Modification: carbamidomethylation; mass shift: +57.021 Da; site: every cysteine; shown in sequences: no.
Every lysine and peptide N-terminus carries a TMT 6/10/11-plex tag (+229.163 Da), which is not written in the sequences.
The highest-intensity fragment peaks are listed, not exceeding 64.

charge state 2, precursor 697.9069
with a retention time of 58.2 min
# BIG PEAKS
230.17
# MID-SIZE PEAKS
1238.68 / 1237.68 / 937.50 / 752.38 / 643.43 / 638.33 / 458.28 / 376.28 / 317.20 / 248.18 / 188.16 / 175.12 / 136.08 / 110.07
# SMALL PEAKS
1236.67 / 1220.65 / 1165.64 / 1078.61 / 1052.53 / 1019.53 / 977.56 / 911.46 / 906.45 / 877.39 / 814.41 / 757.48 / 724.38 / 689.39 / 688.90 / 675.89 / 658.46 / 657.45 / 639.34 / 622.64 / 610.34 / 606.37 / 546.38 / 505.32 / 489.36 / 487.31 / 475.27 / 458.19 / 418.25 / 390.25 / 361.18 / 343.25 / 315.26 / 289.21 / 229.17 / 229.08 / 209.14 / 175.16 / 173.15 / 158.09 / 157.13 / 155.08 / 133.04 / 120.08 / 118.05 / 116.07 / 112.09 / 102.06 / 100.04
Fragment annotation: 136.08 -> immonium Y; 230.17 -> cleaved tag; 289.21 -> a1; 317.20 -> b1; 376.28 -> y1; 390.25 -> a2; 418.25 -> b2; 475.27 -> b3; 489.36 -> y2; 546.38 -> y3; 610.34 -> a4; 638.33 -> b4; 643.43 -> y4; 688.90 -> prec-H2O++; 689.39 -> prec-NH3++; 724.38 -> a5; 752.38 -> b5; 757.48 -> y5; 906.45 -> b7; 977.56 -> y7; 1019.53 -> b8; 1078.61 -> y8
Possible sequences:
1. STGYNPGLK (confidence 0.99)
PTMs: only the fixed ones | Molecular formula: C57[13C]8H105N13[15N]2O18 | Monoisotopic mass: 1393.7971 Da | Error: +1.5 ppm | Explained intensity: 51% | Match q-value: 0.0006 | Precursor neutral mass: 1393.799 Da | Specificity: one end was not made by the enzyme

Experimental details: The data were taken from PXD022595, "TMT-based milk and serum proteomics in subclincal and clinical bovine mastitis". Sample species: Bos taurus. The sample: material: serum. The enzyme used for digestion was trypsin. What were the spectra measured on? Q Exactive.